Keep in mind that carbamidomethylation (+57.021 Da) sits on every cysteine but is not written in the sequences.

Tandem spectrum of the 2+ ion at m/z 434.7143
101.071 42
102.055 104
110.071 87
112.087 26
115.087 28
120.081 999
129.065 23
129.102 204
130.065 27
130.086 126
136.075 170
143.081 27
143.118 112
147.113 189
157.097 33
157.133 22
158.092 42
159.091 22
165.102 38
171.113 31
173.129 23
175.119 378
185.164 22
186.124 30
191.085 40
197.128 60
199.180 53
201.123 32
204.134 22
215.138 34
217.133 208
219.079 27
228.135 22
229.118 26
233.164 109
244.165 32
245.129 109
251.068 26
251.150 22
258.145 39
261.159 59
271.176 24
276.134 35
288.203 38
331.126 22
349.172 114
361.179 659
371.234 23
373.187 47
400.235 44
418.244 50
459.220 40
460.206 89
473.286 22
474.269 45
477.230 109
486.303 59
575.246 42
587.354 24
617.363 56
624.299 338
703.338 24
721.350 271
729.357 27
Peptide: FPFQSDK (high)
Theoretical neutral mass: 867.4127 Da
Error: +1.6 ppm
Backbone bonds with an ion: 5 of 6
Precursor neutral mass: 867.414 Da
Residues the ladder does not order: S5-D6
Fragment matches: y1 (147.11); y3 (349.17); y4 (477.23); y5 (624.30); y6 (721.35); y6++ (361.18); b2 (245.13); y1-H2O (129.10); y1-NH3 (130.09); y4-H2O (459.22); y4-NH3 (460.21); y6-H2O (703.34); a2 (217.13); internal FQ (276.13); internal QSD (331.13); internal PFQ (373.19); internal PFQSD (575.25); imm. Q (101.07); imm. F (120.08)

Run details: Organism: Marchantia polymorpha. The sample: run type: fraction series; material: thallus with rhizoids; pooled conditions: Tak-1, Tak-2, Mpfer-1, Mpmri-1; extract: strong cation exchange fractionation; fraction: SCX fraction 8. The proteins were cleaved with trypsin. Instrument and fragmentation method: Q Exactive Plus, HCD.